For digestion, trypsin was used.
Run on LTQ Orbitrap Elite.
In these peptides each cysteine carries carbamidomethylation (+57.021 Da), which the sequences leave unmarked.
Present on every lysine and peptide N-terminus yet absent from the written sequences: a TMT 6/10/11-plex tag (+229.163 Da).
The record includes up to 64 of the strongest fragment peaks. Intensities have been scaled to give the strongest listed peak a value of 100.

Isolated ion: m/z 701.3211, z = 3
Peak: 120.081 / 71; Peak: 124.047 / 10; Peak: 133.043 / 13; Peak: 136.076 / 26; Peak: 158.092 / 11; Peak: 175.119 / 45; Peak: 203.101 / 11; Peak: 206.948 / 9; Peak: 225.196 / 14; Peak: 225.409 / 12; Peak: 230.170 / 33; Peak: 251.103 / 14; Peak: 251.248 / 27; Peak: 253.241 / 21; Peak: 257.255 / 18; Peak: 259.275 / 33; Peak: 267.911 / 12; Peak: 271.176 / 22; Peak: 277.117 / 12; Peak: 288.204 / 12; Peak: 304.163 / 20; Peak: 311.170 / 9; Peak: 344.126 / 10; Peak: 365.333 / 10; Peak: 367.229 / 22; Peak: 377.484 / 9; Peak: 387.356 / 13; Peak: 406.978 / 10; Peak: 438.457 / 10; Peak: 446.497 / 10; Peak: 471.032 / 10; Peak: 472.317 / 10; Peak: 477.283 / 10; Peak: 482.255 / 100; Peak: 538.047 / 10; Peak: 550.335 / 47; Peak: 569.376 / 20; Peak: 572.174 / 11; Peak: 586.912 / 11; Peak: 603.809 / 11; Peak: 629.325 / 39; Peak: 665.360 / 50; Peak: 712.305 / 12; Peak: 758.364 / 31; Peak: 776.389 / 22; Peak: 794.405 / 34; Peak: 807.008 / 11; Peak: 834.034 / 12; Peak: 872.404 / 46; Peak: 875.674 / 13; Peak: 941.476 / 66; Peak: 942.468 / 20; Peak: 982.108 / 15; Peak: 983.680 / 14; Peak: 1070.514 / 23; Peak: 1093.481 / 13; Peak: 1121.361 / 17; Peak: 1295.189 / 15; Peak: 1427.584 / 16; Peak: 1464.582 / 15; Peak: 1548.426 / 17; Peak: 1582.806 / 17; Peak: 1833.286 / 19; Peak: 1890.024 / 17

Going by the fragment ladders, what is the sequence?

The 3+ precursor at m/z 701.3211 corresponds to a neutral mass of 2100.941 Da.

y series from the C-terminal end, starting value H2O + H+ (19.018):
y1 175.119: +156.101 = R
y2 288.204: +113.085 = L/I
y4 550.335: +262.131 = a gap that fits V + Y (order open)
y5 665.360: +115.025 = D
y6 794.405: +129.045 = E
y7 941.476: +147.071 = F
y8 1070.514: +129.038 = E
Between the last y ion and the whole peptide (MH+): 1031.43 = an open gap

b ladder (N-terminus first), start = proton (1.007):
b1 367.229: +366.222 = H with the terminal +229.16
b2 482.255: +115.026 = D
b3 629.325: +147.070 = F
b4 758.364: +129.039 = E
b5 872.404: +114.040 = N

Across the two ladders, b 872.404 to the complement of y 1070.514: 160.04 = C(+57.02)

From these steps alone: HDFENCEFED(262.131 Da)LR. L = Leu or Ile.

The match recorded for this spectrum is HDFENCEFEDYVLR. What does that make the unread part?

- YV: calculated 262.132, observed 262.131
Peptide mass: 2100.941 Da (calculated).

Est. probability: 99%
Peak labels:
482.26: b2
120.08: F immonium
941.48: y7
665.36: y5
550.34: y4
872.40: b5
175.12: y1
629.33: b3
794.41: y6
230.17: whole tag
758.36: b4
136.08: Y immonium
1070.51: y8
271.18: y2-NH3
776.39: y6-H2O
367.23: b1
133.04: C(cam) immonium
288.20: y2
277.12: int FE
158.09: y1-NH3